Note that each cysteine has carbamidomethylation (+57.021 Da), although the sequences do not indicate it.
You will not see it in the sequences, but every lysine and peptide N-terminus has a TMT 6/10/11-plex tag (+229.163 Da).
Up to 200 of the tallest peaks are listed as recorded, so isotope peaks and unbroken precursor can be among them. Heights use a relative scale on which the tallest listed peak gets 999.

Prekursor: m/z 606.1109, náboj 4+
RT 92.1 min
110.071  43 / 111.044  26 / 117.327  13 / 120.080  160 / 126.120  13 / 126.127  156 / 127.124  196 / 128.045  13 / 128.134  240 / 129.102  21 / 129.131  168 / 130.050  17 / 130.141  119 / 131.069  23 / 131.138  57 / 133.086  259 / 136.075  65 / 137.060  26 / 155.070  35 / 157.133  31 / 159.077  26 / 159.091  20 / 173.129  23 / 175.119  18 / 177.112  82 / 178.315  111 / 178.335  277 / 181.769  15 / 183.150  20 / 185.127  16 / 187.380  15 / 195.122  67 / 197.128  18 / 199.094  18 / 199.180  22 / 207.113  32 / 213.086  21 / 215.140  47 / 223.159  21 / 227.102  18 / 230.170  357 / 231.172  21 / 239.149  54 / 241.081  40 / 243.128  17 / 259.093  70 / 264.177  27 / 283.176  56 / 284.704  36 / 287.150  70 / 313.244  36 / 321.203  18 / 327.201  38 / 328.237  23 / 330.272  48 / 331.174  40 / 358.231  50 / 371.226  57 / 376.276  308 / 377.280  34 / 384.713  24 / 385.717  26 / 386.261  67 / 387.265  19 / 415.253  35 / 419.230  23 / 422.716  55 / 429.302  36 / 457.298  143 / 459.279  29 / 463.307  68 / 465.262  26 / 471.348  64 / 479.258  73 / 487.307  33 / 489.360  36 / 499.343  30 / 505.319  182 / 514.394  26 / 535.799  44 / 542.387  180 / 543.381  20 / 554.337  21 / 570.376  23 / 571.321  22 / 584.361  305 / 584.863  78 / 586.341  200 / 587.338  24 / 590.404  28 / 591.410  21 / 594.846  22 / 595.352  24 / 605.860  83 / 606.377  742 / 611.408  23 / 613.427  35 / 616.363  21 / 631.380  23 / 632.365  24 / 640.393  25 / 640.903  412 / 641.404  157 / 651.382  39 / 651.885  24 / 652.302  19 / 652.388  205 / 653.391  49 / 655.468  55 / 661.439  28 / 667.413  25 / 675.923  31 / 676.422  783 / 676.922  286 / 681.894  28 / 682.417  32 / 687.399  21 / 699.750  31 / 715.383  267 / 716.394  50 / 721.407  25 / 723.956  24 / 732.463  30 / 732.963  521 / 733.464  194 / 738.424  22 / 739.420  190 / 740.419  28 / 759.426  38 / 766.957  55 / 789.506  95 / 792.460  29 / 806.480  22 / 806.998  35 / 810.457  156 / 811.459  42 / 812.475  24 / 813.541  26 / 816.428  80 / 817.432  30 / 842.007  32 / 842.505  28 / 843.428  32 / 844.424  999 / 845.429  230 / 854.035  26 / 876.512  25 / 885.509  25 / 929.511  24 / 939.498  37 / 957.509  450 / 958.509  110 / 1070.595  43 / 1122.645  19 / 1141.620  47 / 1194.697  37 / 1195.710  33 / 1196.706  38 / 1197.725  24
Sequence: QVEEEILALKASFEK, probability 99%
Modifications: only the fixed ones
Precursor mass error: +0.4 ppm
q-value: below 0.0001
Protein match: Plectin (PLEC, Q15149)
Peak assignments:
mz,ion
844.424,b5
676.422,y8++
732.963,y9++
957.509,b6
640.903,y7++
230.170,cleaved tag
376.276,y1
584.361,y6++
676.922,y8++ iso1
715.383,b4
128.134,tag reporter
845.429,b5 iso1
652.388,y3
586.341,b3
127.124,tag reporter
733.464,y9++ iso1
739.420,y4
505.319,y2
542.387,int(ALK)
129.131,tag reporter
120.080,imm F
641.404,y7++ iso1
126.127,tag reporter
810.457,y5
457.298,b2
130.141,tag reporter
958.509,b6 iso1
789.506,y10++
816.428,a5
584.863,y6++ iso1
259.093,int(EE)
471.348,int(LK)
131.138,tag reporter
655.468,int(LALK)
358.231,b1
653.391,y3 iso1
1070.595,b7
811.459,y5 iso1
241.081,int(EE-H2O)
939.498,b6-H2O
429.302,a2
613.427,int(ALKA)
377.280,y1 iso1
487.307,y2-H2O
842.007,b11++
157.133,int(LA-CO)
817.432,a5 iso1
842.505,b11++ iso1
740.419,y4 iso1
159.077,int(AS)
854.035,y11++
667.413,y8-H2O++
876.512,b12-H2O++
721.407,y4-H2O
929.511,a6
723.956,y9-H2O++
231.172,cleaved tag iso1
185.127,int(LA)
126.120,tag reporter

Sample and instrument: Source organism: Homo sapiens. Experimental condition: material: cultured cells. Proteolysis was carried out with trypsin. MS2 spectra: HCD, acquired on Orbitrap Fusion Lumos.